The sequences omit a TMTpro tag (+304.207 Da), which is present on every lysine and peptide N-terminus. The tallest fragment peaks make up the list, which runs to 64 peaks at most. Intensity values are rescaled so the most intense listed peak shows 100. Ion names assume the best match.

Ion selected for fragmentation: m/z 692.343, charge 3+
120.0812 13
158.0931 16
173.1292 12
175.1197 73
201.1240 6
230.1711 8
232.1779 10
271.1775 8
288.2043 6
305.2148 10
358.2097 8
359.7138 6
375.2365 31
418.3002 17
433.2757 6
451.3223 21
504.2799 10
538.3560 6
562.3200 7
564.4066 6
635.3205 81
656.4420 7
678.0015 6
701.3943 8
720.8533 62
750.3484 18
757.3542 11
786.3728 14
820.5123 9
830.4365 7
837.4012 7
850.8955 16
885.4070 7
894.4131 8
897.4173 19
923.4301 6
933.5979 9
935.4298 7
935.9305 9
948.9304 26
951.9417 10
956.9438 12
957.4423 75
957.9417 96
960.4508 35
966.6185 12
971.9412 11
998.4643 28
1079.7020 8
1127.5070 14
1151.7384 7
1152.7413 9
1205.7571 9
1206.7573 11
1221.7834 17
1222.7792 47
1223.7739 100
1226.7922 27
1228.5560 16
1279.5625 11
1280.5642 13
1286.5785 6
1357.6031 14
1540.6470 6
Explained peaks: {"175.12": "y_1", "288.20": "y_2", "375.24": "y_3", "504.28": "y_4", "635.32": "y_5", "750.35": "y_6", "897.42": "y_7", "998.46": "y_8", "1127.51": "y_9", "1228.56": "y_10", "1357.60": "y_11", "757.35": "y_12^2+", "433.28": "b_1", "562.32": "b_2", "359.71": "b_3^2+", "720.85": "b_9^2+", "786.37": "b_10^2+", "850.90": "b_11^2+", "894.41": "b_12^2+", "158.09": "y_1-NH3", "271.18": "y_2-NH3", "358.21": "y_3-NH3", "701.39": "b_3-NH3", "830.44": "b_4-NH3", "885.41": "b_12-H2O^2+", "173.13": "int SL-CO", "201.12": "int SL", "120.08": "imm. F", "305.21": "whole tag"}
Peptide call: QERETETFDMESLR
P(correct): 0.99
Modified residues: only the fixed ones; Calculated mass: 2073.9962 Da; Explained intensity: 44%; Cleavages seen: 13 of 13; Protein's organism: Mus musculus; Residues the ladder does not order: none

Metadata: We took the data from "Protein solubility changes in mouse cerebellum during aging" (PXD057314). The sample was prepared from Mus musculus. Proteolysis was carried out with trypsin. Instrument and fragmentation method: Orbitrap Exploris 480, HCD.